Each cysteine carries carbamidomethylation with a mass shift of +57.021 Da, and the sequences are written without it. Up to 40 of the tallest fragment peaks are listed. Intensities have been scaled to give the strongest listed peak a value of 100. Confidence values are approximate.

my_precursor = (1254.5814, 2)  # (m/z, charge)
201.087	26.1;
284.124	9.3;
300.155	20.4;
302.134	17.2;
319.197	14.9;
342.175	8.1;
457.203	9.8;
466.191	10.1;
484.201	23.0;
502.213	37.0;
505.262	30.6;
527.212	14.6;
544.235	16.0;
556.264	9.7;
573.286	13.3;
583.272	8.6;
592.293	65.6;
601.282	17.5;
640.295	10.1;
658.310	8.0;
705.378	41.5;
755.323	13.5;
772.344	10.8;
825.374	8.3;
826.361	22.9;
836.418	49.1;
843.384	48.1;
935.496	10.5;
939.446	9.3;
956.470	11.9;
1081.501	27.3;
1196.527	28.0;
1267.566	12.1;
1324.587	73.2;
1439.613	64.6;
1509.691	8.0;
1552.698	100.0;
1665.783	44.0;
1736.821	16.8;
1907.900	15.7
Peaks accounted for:
201.087 → b2
284.124 → int VSD-H2O
300.155 → b3
302.134 → int VSD
319.197 → y3
342.175 → int VGNA
484.201 → b5-H2O
502.213 → b5
505.262 → y5
573.286 → a6
583.272 → b6-H2O
592.293 → y6
601.282 → b6
640.295 → b7-H2O
658.310 → b7
705.378 → y7
755.323 → b8-NH3
772.344 → b8
825.374 → b9-H2O
826.361 → b9-NH3
836.418 → y8
843.384 → b9
939.446 → b10-NH3
956.470 → b10
1552.698 → y15
1665.783 → y16
1736.821 → y17
1907.900 → y19
Shortlist:
* AEVSDVGNALVDGADCVMLSGETAK 0.50
* AEVSDVGNAVLDGADCVMLSGETAK 0.20

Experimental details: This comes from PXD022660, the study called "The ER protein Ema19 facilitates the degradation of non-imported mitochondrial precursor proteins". Species listed for the study: Chlamydomonas reinhardtii and Saccharomyces cerevisiae. The sample: material: cell lysate; medium: full medium with 2% glucose; extract: GFP-Trap co-immunoprecipitation, on-bead tryptic digest. The proteins had been digested by trypsin. MS used: Q Exactive HF. Fragment m/z values are singly charged equivalents where a charge could be assigned, and as recorded otherwise.